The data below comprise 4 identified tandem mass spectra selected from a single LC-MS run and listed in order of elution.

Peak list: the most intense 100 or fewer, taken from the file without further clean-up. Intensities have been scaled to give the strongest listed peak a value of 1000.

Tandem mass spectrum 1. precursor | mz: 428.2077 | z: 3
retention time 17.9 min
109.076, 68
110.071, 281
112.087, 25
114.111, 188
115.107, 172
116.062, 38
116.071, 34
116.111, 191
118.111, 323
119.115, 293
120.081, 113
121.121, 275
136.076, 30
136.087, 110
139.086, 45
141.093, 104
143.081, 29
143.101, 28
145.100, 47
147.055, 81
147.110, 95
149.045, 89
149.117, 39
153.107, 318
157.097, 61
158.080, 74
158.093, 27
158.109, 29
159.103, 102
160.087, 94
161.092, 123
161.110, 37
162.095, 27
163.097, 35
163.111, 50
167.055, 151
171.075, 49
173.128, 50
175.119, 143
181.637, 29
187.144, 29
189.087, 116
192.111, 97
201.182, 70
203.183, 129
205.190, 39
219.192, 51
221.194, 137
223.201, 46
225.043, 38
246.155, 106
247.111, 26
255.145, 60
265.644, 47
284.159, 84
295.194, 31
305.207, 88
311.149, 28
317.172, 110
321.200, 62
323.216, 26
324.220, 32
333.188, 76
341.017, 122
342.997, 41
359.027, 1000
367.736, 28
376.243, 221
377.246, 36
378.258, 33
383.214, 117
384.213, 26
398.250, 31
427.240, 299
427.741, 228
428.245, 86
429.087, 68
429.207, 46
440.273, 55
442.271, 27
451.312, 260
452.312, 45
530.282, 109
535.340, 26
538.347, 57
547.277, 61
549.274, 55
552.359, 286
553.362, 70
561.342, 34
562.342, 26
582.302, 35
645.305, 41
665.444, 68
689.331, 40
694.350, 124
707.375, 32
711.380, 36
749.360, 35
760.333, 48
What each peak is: 118.111: reporter, 119.115: reporter, 110.071: imm H, 121.121: reporter, 116.111: reporter, 114.111: reporter, 115.107: reporter, 175.119: y1, 383.214: y3, 530.282: y4, 246.155: y2, 192.111: y3++, 760.333: y6, 265.644: y4++, 645.305: y5, 158.093: y1-NH3, 112.087: imm R-NH3
Sequence: (+304.21)-AM(+15.99)DDFHAR, 0.95
Elemental formula: C47[13C]7H83N16[15N]O17S
Monoisotopic mass: 1281.6079 Da
Error: -5.1 ppm
Neutral mass: 1281.601 Da

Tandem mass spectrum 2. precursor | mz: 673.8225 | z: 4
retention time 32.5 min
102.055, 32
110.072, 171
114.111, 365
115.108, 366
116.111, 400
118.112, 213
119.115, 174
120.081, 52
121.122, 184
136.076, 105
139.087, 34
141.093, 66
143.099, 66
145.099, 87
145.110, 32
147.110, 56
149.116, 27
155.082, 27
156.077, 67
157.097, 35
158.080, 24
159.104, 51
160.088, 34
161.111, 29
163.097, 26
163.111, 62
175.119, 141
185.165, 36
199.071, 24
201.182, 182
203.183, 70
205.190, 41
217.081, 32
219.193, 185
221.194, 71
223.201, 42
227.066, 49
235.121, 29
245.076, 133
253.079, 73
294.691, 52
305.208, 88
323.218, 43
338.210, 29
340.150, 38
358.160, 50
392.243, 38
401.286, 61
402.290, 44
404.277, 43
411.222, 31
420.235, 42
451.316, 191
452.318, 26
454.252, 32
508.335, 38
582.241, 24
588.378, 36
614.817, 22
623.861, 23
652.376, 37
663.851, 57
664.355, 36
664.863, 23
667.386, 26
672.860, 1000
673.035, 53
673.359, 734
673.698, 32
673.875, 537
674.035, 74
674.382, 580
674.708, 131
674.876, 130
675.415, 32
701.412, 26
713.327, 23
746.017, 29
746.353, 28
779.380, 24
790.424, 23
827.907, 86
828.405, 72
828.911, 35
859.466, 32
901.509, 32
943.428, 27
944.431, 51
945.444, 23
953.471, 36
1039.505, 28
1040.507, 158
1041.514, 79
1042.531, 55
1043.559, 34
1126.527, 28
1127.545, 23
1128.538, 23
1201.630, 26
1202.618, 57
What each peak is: 116.111: reporter, 115.108: reporter, 114.111: reporter, 118.112: reporter, 451.316: y1, 121.122: reporter, 119.115: reporter, 110.072: imm H, 245.076: b2, 136.076: imm Y, 827.907: y12++, 828.405: y12++ 13C, 294.691: y2++, 358.160: b3, 227.066: b2-H2O, 340.150: b3-H2O, 588.378: y2, 828.911: y12++ 13C2, 102.055: a1, 454.252: y5++, 217.081: a2, 338.210: y3++, 746.017: y17+++, 746.353: y17+++ 13C, 452.318: y1 13C, 779.380: y11++
Sequence: EDLVVNC(+57.02)AHPGYVDTDMTSHK(+304.21), 0.99
Elemental formula: C107[13C]7H178N31[15N]O39S2
Monoisotopic mass: 2691.2576 Da
Error: +1.2 ppm
Neutral mass: 2691.261 Da

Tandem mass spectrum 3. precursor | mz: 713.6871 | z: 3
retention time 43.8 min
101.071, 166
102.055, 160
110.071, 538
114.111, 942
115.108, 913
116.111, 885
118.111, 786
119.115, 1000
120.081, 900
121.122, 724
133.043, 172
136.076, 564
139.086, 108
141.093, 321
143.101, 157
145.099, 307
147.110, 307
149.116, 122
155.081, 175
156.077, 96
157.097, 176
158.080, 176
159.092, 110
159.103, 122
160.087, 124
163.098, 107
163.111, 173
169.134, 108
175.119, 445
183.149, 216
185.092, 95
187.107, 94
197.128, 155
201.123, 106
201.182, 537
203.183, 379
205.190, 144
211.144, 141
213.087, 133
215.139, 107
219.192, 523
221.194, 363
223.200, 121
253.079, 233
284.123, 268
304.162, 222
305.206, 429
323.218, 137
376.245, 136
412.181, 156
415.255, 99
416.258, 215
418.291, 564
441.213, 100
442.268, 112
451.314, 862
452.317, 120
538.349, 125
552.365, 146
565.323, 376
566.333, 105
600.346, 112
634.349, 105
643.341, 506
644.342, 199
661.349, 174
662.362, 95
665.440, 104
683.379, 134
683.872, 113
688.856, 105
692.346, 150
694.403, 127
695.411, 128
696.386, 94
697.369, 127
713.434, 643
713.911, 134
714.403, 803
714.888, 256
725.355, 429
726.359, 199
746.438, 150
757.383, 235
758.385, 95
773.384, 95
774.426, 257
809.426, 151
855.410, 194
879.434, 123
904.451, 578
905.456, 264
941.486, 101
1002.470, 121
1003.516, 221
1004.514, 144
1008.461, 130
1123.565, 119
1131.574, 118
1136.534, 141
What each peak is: 119.115: reporter, 114.111: reporter, 115.108: reporter, 116.111: reporter, 118.111: reporter, 121.122: reporter, 904.451: y7, 418.291: b1, 643.341: y5, 175.119: y1, 725.355: b3, 565.323: b2, 284.123: int(PGE), 905.456: y7 13C, 757.383: y6, 304.162: y2, 1003.516: y8, 644.342: y5 13C, 726.359: b3 13C, 133.043: imm C(cam), 101.071: imm Q, 102.055: imm E, 412.181: int(PGEQ), 1004.514: y8 13C, 1136.534: b7, 1008.461: b6, 697.369: a3, 879.434: b5, 1131.574: y9, 758.385: y6 13C
Sequence: (+304.21)-LM(+15.99)C(+57.02)PGEQVFNPIEER, 0.99
Elemental formula: C85[13C]7H147N24[15N]O29S2
Monoisotopic mass: 2138.0443 Da
Error: -2.3 ppm
Neutral mass: 2138.039 Da

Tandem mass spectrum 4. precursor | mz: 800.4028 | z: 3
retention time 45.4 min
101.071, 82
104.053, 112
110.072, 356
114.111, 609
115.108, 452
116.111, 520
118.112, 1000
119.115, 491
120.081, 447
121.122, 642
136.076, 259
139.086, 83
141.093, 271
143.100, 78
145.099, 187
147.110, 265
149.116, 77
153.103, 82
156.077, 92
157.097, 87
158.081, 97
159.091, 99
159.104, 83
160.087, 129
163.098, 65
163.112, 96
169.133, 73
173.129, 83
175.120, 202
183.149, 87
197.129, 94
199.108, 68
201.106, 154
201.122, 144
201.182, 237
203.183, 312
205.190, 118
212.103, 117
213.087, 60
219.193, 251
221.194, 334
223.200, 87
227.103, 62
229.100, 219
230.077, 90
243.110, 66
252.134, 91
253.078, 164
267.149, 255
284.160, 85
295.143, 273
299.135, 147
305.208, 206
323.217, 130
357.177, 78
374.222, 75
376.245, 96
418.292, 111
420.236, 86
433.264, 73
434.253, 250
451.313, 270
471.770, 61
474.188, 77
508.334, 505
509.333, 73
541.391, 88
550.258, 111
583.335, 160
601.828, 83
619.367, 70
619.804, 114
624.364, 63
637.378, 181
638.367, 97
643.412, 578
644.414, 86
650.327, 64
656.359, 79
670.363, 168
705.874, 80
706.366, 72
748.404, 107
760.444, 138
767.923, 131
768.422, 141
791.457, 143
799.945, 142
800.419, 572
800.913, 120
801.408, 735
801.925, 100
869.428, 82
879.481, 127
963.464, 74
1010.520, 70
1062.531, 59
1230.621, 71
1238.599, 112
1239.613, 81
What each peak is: 118.112: reporter, 121.122: reporter, 114.111: reporter, 116.111: reporter, 508.334: y2, 119.115: reporter, 115.108: reporter, 295.143: b2, 451.313: y1, 267.149: a2, 637.378: y3, 299.135: int(PNS), 879.481: y5, 619.804: y8++, 1238.599: y8, 104.053: imm M, 748.404: y4-NH3, 101.071: imm Q, 1239.613: y8 13C, 357.177: int(SPAT), 374.222: y4-H2O++, 509.333: y2 13C, 706.366: b6, 619.367: y3-H2O, 1010.520: y6, 1062.531: b10
Sequence: FFVTPNSPATVPMMNQEGK(+304.21), 0.99
Elemental formula: C100[13C]7H167N26[15N]O31S2
Monoisotopic mass: 2398.1968 Da
Error: -4.3 ppm
Neutral mass: 2398.187 Da

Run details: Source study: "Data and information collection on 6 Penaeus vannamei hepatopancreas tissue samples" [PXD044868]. Sampled organism(s): Penaeus vannamei. The sample: material: hepatopancreas; treatment: white spot syndrome virus infection; time: 12 h post infection. Digestion: trypsin. The mass spectrometer was Q Exactive HF.